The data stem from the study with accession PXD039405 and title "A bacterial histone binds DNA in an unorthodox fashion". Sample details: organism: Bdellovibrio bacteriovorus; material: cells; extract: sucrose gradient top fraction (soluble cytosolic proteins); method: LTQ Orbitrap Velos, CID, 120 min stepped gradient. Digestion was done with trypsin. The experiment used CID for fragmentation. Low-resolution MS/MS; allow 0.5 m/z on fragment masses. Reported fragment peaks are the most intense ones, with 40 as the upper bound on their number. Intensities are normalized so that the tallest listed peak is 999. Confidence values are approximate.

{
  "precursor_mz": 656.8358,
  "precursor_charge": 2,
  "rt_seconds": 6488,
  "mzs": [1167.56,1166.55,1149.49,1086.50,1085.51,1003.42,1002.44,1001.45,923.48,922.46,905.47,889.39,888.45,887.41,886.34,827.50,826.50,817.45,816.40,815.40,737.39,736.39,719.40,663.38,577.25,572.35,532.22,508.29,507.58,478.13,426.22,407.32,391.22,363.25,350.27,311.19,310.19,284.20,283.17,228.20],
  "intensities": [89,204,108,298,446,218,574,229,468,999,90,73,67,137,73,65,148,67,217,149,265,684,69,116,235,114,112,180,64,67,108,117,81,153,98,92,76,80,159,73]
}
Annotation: 407.32: y3, 508.29: y4, 736.39: y6, 922.46: y7, 1085.51: y8, 228.20: b3, 391.22: b4, 577.25: b5, 1166.55: b10, 719.40: y6-NH3, 905.47: y7-NH3, 889.39: b8-NH3, 1149.49: b10-NH3, 363.25: a4, 737.39: y6 iso1, 923.48: y7 iso1, 1086.50: y8 iso1
First choice: GAVYWNNTFIK (99%)
Modifications: none | Calculated mass: 1311.6612 Da | Mass error: -3.1 ppm | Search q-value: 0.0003 | Protein's organism: Bdellovibrio bacteriovorus | Observed mass: 1311.657 Da | Order not shown by the fragments: G1-V3, F9-I10